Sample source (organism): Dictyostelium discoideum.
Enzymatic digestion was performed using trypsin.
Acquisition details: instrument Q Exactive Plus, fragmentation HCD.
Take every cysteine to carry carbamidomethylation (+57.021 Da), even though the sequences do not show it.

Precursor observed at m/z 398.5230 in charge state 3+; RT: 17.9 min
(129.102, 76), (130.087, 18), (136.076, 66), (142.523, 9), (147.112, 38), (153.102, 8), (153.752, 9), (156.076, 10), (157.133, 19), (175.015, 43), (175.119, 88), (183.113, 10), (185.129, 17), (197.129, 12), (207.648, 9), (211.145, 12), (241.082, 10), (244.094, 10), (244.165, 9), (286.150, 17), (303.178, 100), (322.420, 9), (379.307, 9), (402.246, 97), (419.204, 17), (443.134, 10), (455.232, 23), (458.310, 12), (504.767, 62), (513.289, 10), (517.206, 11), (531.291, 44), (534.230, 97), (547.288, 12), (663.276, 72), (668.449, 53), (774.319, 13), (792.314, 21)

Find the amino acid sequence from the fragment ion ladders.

The precursor, m/z 398.5230 with charge state 3+, has neutral mass 1192.547 Da.

y ions, from the C-terminus, starting at water plus a proton (19.018):
y1 175.119: +156.101 = R
y2 303.178: +128.059 = Q
y3 402.246: +99.068 = V
y4 531.291: +129.045 = E
Final y -> MH+: 662.26 = residues left unassigned

We read the b series from the N-terminus, starting from a proton (1.007):
b ion 419.204: +418.197 = residues left unassigned
b ion 534.230: +115.026 = D
b ion 663.276: +129.046 = E
b ion 792.314: +129.038 = E
Beyond the last b ion, up to the whole peptide (MH+, less water): 383.23 = residues left unassigned

What the steps support is [418.197]DEEVQR; they leave the rest open.

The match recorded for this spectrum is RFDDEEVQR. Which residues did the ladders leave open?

418.197: RFD, 418.196 by calculation
The whole peptide comes to 1192.547 Da, against 1192.547 measured.

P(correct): 99%
Peak annotations: 175.119 -> y1, 303.178 -> y2, 402.246 -> y3, 531.291 -> y4, 419.204 -> b3, 534.230 -> b4, 663.276 -> b5, 792.314 -> b6, 286.150 -> y2-NH3, 517.206 -> b4-NH3